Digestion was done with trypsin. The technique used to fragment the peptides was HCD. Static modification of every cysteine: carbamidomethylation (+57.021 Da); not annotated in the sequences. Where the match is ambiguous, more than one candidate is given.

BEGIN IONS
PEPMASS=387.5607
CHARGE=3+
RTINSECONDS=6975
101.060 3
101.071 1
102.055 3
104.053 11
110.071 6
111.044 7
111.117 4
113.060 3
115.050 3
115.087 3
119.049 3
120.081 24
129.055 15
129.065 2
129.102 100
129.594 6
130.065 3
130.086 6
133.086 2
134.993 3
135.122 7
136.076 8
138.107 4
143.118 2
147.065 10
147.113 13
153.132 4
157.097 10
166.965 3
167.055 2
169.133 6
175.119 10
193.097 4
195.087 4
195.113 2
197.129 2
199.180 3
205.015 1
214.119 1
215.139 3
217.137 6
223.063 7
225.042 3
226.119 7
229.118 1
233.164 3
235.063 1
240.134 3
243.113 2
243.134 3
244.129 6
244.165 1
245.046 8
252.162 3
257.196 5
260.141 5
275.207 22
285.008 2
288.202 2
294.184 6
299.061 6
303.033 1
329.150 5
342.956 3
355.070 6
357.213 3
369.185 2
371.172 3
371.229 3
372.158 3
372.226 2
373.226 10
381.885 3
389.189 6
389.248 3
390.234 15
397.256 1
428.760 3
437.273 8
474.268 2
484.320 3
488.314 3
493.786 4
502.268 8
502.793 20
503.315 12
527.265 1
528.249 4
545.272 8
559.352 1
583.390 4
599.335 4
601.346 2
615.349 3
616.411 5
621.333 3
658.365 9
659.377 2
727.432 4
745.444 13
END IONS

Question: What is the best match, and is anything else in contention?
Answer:
* [+43.0058]-LMKEILDKK: 0.99

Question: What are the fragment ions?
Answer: {"immonium E": 102.055, "immonium M": 104.053, "a1": 129.102, "y2-NH3++": 129.594, "y1-NH3": 130.086, "y2++": 138.107, "y1": 147.113, "b1": 157.097, "int. EI-CO": 215.139, "int. LD": 229.118, "int. EI": 243.134, "int. DK": 244.129, "y4++": 252.162, "y2-H2O": 257.196, "a2": 260.141, "y2": 275.207, "int. LDK": 357.213, "int. KEI": 371.229, "y3-H2O": 372.226, "y6++": 373.226, "precursor-NH3+++": 381.885, "y3": 390.234, "y7-NH3++": 428.760, "y7++": 437.273, "y8-H2O++": 493.786, "int. MKEI": 502.268, "y8++": 502.793, "y4": 503.315, "b4-H2O": 527.265, "b4-NH3": 528.249, "b4": 545.272, "y6-H2O": 727.432, "y6": 745.444}

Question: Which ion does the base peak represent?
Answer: The ion at m/z 129.102 is a1, corresponding to the first residue (L), charge 1+, minus CO.

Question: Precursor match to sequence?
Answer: The theoretical m/z is 387.5618, which gives an error of -2.8 ppm.

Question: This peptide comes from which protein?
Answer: Heat shock protein HSP 90-beta (HSP90AB1, P08238), residues 566 to 574 (other genes whose proteins hold it: 2).